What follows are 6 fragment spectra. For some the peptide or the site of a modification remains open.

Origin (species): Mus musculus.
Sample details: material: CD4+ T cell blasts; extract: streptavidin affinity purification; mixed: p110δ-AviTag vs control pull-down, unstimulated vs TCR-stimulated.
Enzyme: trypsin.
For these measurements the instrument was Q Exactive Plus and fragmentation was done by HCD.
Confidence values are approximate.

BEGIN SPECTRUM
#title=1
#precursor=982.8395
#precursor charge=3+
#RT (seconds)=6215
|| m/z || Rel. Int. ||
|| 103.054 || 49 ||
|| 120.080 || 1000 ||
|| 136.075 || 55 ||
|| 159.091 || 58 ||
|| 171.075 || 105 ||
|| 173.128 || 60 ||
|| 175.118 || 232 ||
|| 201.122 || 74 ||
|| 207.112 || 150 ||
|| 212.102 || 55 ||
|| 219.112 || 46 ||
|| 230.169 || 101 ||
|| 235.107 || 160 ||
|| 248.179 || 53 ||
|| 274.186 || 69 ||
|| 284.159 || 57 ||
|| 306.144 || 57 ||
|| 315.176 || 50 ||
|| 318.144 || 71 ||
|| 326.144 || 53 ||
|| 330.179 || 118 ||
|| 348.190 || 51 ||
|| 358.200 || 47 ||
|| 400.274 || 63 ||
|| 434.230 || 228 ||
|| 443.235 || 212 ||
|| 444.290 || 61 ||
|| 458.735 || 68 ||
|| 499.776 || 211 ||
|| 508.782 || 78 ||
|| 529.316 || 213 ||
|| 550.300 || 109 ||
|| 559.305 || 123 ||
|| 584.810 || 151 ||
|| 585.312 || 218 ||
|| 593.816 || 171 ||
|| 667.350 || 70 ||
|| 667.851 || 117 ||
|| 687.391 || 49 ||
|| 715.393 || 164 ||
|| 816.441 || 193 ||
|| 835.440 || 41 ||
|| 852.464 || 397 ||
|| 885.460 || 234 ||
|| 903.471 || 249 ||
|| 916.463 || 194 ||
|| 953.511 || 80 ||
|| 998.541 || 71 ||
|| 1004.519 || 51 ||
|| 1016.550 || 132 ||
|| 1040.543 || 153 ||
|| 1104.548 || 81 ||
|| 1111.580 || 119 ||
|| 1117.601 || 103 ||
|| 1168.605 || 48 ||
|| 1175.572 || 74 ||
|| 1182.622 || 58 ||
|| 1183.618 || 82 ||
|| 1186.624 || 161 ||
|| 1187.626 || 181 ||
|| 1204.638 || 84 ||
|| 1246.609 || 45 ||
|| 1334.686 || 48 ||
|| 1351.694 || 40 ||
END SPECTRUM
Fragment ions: 175.118 -> y(1); 274.186 -> y(2); 444.290 -> y(4); 916.463 -> y(8); 458.735 -> y(8)++; 1104.548 -> y(10); 1175.572 -> y(11); 1246.609 -> y(12); 400.274 -> b(2); 529.316 -> b(3); 715.393 -> b(4); 816.441 -> b(5); 903.471 -> b(6); 1016.550 -> b(7); 1117.601 -> b(8); 1204.638 -> b(9); 1351.694 -> b(10); 852.464 -> y(8)-CH4SO; 953.511 -> y(9)-CH4SO; 1040.543 -> y(10)-CH4SO; 1111.580 -> y(11)-CH4SO; 1182.622 -> y(12)-CH4SO; 885.460 -> b(6)-H2O; 998.541 -> b(7)-H2O; 1186.624 -> b(9)-H2O; 173.128 -> int. SL-CO; 201.122 -> int. SL; 207.112 -> int. SF-CO; 212.102 -> int. PN; 219.112 -> int. FA; 235.107 -> int. SF; 306.144 -> int. SFA; 318.144 -> int. M(+15.99)GL; 326.144 -> int. PNN; 330.179 -> int. SFL-H2O; 348.190 -> int. SFL; 120.080 -> imm(F); 159.091 -> imm(W); 230.169 -> intact tag; 1183.618 -> y(12)-CH4SO isotope; 1187.626 -> b(9)-H2O isotope
Peptide: (+229.16)-GIEWTSLTSFLSFAASTPNNM(+15.99)GLVR isolated at M+2 (0.95)
Modified residues: a TMT 6/10/11-plex tag on the N-terminus and oxidation on M21; From protein: WD repeat-containing protein 11 (Wdr11, Q8K1X1); Organism: Mus musculus

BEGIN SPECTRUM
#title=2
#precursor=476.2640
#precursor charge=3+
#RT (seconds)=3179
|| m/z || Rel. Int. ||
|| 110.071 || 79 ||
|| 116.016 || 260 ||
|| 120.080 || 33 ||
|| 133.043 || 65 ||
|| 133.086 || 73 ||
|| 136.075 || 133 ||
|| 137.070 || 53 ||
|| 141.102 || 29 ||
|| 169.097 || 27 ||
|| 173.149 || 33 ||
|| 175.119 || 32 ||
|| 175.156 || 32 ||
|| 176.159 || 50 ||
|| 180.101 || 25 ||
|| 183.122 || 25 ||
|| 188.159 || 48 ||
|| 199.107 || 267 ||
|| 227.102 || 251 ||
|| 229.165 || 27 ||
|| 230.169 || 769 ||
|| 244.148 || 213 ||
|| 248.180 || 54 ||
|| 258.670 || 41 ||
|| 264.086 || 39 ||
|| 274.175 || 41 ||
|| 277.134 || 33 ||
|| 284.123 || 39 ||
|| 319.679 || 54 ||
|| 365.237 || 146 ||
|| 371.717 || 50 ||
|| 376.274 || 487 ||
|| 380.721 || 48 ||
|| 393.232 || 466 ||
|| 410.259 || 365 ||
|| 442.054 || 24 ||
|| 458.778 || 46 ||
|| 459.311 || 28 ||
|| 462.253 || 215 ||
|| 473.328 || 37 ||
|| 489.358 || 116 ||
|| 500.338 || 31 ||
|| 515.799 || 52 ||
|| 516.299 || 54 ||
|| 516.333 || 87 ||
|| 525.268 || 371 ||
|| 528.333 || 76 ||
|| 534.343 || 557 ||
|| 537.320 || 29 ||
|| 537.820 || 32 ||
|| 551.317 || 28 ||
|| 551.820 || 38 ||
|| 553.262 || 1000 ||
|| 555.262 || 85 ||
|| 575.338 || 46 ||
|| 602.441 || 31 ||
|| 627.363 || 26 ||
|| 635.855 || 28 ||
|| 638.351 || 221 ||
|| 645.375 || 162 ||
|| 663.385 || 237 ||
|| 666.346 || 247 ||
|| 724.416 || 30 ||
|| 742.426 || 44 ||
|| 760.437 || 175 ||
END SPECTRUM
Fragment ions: 376.274 -> y(1); 534.343 -> y(3); 663.385 -> y(4); 760.437 -> y(5); 380.721 -> y(5)++; 393.232 -> b(1); 553.262 -> b(2); 666.346 -> b(3); 459.311 -> y(2)-H2O; 516.333 -> y(3)-H2O; 258.670 -> y(3)-H2O++; 645.375 -> y(4)-H2O; 742.426 -> y(5)-H2O; 371.717 -> y(5)-H2O++; 365.237 -> a(1); 525.268 -> a(2); 638.351 -> a(3); 199.107 -> int. PE-CO; 227.102 -> int. PE; 284.123 -> int. PEG; 133.043 -> imm(C(cam)); 136.075 -> imm(Y); 230.169 -> intact tag
Peptide: (+229.16)-YC(+57.02)IPEGTK(+229.16) isolated at M+1 (0.99)
Modified residues: a TMT 6/10/11-plex tag on the N-terminus, carbamidomethylation on C2 and a TMT 6/10/11-plex tag on K8; From protein: Tyrosine-protein kinase ZAP-70 (Zap70, P43404); Organism: Mus musculus

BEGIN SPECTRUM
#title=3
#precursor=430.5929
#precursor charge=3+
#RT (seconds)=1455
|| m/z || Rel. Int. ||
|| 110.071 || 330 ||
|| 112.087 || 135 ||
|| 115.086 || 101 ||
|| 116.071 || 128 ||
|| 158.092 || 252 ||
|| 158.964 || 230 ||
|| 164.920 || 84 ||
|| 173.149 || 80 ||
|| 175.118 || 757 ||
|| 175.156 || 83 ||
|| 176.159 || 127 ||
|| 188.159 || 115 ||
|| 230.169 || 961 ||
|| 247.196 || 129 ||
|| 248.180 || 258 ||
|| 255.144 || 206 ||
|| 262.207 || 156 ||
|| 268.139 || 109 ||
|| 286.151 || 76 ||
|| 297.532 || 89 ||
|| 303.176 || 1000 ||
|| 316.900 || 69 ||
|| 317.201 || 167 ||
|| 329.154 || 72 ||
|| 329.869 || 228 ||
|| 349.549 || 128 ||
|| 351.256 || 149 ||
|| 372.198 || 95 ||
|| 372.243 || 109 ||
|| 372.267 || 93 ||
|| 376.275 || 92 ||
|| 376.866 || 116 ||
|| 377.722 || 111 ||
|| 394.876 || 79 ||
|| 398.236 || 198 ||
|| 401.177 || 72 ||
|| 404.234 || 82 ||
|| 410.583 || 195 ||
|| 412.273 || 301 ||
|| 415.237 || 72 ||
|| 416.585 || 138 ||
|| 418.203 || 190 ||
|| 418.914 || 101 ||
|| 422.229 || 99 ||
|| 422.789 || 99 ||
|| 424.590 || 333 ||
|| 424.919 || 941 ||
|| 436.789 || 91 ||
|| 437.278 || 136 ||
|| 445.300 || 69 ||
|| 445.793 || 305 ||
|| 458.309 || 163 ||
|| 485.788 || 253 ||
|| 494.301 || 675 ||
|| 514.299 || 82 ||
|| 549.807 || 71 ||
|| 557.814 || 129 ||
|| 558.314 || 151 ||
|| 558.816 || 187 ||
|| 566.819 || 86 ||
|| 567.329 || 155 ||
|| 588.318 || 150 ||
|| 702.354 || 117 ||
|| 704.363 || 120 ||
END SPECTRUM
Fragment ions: 175.118 -> y(1); 303.176 -> y(3); 418.203 -> y(4); 372.267 -> b(2)++; 436.789 -> b(3)++; 494.301 -> b(4)++; 158.092 -> y(1)-NH3; 286.151 -> y(3)-NH3; 401.177 -> y(4)-NH3; 485.788 -> b(4)-NH3++; 514.299 -> b(5)-NH3++; 424.590 -> p-H2O+++; 424.919 -> p-NH3+++; 112.087 -> imm(R-NH3); 230.169 -> intact tag
Peptide: (+229.16)-K(+229.16)REN(+0.98)GAR (0.95)
Modified residues: a TMT 6/10/11-plex tag on the N-terminus, a TMT 6/10/11-plex tag on K1 and deamidation on N4; From protein: Lupus La protein homolog (Ssb, P32067); Organism: Mus musculus

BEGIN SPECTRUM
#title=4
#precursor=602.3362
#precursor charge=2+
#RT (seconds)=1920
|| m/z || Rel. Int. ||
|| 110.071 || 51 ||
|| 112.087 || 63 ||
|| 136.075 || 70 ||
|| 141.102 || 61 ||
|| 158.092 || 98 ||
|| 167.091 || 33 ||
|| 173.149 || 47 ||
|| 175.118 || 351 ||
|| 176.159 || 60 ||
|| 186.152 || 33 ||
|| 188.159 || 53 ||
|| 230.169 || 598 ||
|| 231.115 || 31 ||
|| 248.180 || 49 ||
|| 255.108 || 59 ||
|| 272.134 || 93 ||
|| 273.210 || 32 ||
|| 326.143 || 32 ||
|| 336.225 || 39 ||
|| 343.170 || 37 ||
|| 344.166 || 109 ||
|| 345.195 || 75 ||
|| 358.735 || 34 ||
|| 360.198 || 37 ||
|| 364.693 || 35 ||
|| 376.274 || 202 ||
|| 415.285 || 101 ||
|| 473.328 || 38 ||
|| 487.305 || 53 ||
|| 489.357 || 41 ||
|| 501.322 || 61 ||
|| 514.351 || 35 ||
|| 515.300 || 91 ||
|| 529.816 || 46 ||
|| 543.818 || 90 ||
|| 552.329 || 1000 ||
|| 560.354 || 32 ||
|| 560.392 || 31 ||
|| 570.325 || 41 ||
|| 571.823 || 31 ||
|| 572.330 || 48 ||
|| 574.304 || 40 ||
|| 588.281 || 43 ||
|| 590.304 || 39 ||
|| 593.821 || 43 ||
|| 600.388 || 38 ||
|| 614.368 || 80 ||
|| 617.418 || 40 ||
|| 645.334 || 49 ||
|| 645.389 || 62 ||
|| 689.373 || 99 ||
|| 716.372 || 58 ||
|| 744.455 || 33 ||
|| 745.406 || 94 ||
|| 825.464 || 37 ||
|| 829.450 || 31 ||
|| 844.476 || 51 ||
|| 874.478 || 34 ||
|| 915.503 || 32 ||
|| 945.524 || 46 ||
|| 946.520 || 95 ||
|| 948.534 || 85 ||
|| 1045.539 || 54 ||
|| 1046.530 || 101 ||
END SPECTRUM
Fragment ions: none made
Peptide: no peptide assigned

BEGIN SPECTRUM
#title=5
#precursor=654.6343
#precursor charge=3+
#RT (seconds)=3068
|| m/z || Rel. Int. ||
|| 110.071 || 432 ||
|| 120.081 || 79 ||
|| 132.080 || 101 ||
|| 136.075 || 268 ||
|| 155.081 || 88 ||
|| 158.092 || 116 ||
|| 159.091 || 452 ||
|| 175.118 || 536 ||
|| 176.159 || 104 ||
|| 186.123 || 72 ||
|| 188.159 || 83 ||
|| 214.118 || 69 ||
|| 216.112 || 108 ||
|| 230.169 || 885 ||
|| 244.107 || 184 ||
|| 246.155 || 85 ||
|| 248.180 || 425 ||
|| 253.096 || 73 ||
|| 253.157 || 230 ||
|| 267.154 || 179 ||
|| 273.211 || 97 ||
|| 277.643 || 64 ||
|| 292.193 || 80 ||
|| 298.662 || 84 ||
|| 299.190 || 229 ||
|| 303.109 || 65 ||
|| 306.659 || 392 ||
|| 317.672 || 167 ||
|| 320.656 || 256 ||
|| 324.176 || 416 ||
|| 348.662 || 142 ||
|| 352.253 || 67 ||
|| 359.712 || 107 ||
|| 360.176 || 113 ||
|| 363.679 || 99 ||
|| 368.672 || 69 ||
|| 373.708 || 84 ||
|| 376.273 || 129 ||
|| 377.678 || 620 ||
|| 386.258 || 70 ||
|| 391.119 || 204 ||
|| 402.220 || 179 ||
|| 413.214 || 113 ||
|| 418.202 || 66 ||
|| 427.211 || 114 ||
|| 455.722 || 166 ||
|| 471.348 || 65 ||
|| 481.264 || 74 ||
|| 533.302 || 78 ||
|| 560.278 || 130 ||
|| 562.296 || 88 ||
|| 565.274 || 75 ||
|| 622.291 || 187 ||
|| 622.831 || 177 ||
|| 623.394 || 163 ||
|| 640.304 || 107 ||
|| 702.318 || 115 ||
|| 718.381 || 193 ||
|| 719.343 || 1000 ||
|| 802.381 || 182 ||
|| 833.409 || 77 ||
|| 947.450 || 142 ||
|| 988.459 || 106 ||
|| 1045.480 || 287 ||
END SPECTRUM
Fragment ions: 175.118 -> y(1); 418.202 -> y(3); 565.274 -> y(4); 622.291 -> y(5); 719.343 -> y(6); 360.176 -> y(6)++; 640.304 -> b(3); 320.656 -> b(3)++; 377.678 -> b(4)++; 427.211 -> b(5)++; 455.722 -> b(6)++; 158.092 -> y(1)-NH3; 702.318 -> y(6)-NH3; 802.381 -> y(7)-CH4SO; 988.459 -> y(8)-CH4SO; 1045.480 -> y(9)-CH4SO; 368.672 -> b(4)-H2O++; 110.071 -> imm(H); 120.081 -> imm(F); 159.091 -> imm(W); 230.169 -> intact tag
Peptide: (+229.16)-C(+57.02)PH(+15.99)NVGWM(+15.99)PGFNER (0.45); or (+229.16)-C(+57.02)P(+15.99)HNVGWM(+15.99)PGFNER (0.20); or (+229.16)-C(+57.02)PH(+15.99)NVGW(+15.99)MPGFNER (0.05)

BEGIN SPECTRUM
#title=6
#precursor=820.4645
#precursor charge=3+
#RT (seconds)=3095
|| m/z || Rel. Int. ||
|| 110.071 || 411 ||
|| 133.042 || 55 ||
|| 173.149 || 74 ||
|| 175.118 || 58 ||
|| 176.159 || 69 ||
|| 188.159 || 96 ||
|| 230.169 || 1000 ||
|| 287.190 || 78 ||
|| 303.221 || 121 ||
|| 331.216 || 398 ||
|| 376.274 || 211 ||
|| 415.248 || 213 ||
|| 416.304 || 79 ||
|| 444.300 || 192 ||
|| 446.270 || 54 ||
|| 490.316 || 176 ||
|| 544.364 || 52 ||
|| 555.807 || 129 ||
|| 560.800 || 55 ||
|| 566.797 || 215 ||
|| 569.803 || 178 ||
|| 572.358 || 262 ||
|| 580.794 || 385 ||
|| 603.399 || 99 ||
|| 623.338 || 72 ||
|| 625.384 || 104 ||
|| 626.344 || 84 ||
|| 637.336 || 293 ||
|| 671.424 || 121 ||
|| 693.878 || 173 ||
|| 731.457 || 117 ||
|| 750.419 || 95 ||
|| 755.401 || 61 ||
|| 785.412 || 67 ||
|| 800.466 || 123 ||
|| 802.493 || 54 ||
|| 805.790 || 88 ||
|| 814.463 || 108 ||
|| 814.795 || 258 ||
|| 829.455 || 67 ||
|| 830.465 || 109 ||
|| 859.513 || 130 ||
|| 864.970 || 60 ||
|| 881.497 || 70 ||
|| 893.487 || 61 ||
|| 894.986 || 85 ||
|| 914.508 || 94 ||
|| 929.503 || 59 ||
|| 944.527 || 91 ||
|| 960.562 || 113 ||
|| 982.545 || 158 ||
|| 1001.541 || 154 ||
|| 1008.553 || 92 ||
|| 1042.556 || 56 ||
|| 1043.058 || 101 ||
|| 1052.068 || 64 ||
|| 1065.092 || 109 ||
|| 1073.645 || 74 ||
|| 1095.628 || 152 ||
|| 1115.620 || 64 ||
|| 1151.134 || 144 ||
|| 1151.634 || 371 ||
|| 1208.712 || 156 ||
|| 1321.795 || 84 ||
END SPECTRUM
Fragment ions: none made
Peptide: no peptide assigned